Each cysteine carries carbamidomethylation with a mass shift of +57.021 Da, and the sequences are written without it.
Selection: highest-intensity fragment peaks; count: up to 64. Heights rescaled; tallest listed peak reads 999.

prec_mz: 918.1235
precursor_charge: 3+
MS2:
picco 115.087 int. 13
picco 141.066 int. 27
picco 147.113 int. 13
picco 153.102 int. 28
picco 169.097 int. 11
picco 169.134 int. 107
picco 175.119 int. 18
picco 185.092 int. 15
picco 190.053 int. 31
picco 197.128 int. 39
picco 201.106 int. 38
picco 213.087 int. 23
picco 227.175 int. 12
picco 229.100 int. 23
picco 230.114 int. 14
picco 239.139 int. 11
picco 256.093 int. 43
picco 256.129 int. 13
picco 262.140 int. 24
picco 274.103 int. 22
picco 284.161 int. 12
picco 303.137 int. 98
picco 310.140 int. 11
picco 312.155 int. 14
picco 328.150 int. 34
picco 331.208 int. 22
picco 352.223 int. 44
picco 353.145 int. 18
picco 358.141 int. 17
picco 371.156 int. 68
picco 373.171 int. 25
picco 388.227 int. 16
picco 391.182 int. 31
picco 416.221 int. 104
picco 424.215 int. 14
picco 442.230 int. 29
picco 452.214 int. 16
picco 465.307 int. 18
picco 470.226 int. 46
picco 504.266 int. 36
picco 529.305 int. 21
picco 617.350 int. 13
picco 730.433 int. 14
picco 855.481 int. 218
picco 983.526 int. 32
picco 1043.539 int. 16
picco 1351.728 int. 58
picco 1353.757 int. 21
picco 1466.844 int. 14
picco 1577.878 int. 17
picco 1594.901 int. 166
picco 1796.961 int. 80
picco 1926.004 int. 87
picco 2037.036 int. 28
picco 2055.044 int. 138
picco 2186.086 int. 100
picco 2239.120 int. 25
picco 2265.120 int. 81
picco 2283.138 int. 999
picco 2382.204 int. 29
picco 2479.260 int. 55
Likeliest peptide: GTDPVPMEESDQLTIRPLGAGQEVGR - 0.99
Modified residues: none
Formula: C115H190N34O42S
Mass error: -0.4 ppm
Residues whose order the peaks leave open: G1-D3, S10-D11, T14-R16, P17-E23, V24-G25
Annotated peaks: 141.066: b(2)-H2O, 169.134: PV-CO internal, 175.119: y(1), 185.092: DP-CO internal, 197.128: PV internal, 201.106: PM-CO internal, 213.087: DP internal, 229.100: PM internal, 256.093: b(3)-H2O, 274.103: b(3), 312.155: DPV internal, 331.208: y(3), 353.145: b(4)-H2O, 358.141: PME internal, 371.156: b(4), 442.230: a(5), 452.214: b(5)-H2O, 470.226: b(5), 983.526: y(10), 1353.757: y(13), 1466.844: y(14), 1577.878: y(15)-NH3, 1594.901: y(15), 1796.961: y(17), 1926.004: y(18), 2055.044: y(19), 2186.086: y(20), 2265.120: y(21)-H2O, 2283.138: y(21), 2382.204: y(22), 2479.260: y(23)

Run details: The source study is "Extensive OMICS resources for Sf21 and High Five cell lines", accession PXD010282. Species in the dataset: Spodoptera frugiperda and Trichoplusia ni. Sample conditions: strain: Sf21; material: cells; extract: tryptic peptides, high pH reversed-phase prefractionated; method: MaxQuant Andromeda peak list, HCD FTMS. The protein sample was treated with trypsin for digestion. The peak lists were processed by MaxQuant, which moves fragments of known charge to their 1+ m/z.